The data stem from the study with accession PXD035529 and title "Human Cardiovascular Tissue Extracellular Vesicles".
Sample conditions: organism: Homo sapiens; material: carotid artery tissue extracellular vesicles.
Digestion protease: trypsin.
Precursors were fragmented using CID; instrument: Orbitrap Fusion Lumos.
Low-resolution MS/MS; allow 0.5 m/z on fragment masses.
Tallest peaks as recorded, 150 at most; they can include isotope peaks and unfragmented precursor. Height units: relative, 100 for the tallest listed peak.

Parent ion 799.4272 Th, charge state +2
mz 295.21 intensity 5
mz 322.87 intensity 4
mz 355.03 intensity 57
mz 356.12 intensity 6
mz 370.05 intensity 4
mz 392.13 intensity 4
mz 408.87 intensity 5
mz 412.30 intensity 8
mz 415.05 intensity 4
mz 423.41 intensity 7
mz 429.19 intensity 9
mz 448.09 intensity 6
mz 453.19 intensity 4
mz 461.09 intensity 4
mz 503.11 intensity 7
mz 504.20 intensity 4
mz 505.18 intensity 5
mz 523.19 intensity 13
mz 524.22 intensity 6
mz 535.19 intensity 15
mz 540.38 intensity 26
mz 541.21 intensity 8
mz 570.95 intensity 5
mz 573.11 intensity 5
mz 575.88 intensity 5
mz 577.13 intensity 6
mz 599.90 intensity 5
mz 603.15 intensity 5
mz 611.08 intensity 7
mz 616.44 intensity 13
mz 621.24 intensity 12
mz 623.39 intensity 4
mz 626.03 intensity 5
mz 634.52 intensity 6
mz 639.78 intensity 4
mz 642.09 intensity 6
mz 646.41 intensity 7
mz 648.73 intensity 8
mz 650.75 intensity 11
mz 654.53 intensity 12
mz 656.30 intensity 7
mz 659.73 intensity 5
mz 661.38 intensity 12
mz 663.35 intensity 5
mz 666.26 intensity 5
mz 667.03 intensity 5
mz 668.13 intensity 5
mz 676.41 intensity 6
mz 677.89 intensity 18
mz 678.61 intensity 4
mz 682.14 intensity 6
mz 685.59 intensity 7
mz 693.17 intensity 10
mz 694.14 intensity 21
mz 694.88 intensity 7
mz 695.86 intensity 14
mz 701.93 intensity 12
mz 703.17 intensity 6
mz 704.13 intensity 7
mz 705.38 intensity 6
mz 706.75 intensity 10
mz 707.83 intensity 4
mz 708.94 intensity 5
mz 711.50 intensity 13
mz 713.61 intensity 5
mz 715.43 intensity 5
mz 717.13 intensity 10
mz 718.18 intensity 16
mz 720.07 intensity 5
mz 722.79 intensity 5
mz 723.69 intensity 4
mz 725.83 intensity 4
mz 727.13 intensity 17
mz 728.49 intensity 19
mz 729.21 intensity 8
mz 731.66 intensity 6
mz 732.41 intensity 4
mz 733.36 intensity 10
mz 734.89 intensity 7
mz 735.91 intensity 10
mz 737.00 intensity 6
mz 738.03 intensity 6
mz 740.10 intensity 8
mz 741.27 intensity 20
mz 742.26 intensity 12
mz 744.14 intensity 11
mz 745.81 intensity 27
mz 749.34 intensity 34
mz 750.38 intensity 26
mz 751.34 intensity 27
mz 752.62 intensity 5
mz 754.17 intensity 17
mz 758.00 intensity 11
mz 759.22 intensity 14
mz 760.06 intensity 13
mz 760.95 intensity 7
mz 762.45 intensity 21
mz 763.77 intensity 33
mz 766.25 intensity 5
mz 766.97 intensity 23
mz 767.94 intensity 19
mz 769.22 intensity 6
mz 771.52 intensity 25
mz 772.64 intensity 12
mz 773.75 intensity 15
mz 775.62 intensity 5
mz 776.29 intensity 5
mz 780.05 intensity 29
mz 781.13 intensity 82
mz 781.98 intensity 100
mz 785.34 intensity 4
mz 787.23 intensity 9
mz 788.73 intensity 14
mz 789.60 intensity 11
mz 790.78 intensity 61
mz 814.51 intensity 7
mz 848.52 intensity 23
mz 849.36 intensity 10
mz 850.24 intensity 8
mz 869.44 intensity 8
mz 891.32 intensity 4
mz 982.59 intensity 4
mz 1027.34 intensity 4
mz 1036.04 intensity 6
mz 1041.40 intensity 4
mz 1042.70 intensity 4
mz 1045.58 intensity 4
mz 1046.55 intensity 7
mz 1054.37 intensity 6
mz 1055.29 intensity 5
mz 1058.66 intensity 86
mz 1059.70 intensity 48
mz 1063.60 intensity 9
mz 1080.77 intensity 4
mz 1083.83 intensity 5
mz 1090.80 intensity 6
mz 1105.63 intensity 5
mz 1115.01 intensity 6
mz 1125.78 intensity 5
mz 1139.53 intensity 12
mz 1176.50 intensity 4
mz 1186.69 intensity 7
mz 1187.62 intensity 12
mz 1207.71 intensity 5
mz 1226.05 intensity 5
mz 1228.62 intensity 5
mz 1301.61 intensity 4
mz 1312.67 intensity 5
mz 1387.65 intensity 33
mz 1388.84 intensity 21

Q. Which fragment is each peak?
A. b4 at 412.30 | y4 at 448.09 | b5-17 at 523.19 | b5-17+i at 524.22 | y5 at 535.19 | b5 at 540.38 | b5+i at 541.21 | b7-17 at 733.36 | y7 at 749.34 | precursor-18^2 at 790.78 | y8 at 848.52 | y8+i at 849.36 | b10-18 at 1045.58 | b10-17 at 1046.55 | y10 at 1058.66 | y10+i at 1059.70 | b10 at 1063.60 | y11 at 1186.69 | y13 at 1387.65 | y13+i at 1388.84

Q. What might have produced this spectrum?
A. PLSNQPIVTISADDK
Match probability: 99%
Runners-up: nothing close